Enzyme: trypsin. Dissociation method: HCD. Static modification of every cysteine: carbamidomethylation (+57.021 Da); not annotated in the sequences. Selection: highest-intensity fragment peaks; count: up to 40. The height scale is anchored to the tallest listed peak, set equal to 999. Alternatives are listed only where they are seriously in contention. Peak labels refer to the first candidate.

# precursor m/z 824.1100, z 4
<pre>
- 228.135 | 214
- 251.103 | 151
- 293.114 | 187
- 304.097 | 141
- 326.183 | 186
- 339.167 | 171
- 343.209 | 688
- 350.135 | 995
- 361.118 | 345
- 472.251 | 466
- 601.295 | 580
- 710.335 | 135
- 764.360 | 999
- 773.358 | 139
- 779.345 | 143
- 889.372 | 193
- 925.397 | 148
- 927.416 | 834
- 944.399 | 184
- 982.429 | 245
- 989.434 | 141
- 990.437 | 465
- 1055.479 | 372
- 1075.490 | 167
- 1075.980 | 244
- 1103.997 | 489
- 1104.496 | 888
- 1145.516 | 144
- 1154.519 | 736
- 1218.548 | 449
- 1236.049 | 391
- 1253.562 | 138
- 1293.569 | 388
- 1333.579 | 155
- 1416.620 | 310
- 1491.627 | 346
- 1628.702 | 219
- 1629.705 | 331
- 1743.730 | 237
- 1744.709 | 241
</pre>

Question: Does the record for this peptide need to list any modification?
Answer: No, none to report.

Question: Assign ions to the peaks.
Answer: 343.209 y3 +PAR, 472.251 y4 +E, 601.295 y5 +E, 764.360 y6 +Y, 927.416 y7 +Y, 1055.479 y8 +Q, 1218.548 y9 +Y, 1333.579 y10 +D, 1491.627 y12 +GT, 1628.702 y13 +H, 1743.730 y14 +D, 990.437 y16²⁺ +HV, 1075.490 y18²⁺ +GI, 1103.997 y19²⁺ +G, 1154.519 y20²⁺ +T, 1236.049 y21²⁺ +Y, 1293.569 y22²⁺ +D, 925.397 y24³⁺ +GM, 944.399 y25³⁺ +G, 350.135 b3 +GYE, 326.183 y3-NH3, 1416.620 y11-H2O, 1145.516 y20-H2O²⁺, 228.135 internal-LGG, 293.114 internal-YE, 304.097 internal-GMD, 361.118 internal-GGMD, 1104.496 y19²⁺ isotope, 1629.705 y13 isotope

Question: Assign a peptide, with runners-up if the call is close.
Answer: GYELGGMDYTGGIHVDHGTDYQYYEEPAR, 99%

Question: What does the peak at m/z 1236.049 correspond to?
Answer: At m/z 1236.049: y21²⁺, corresponding to the last 21 residues (YTGGIHVDHGTDYQYYEEPAR), charge 2+.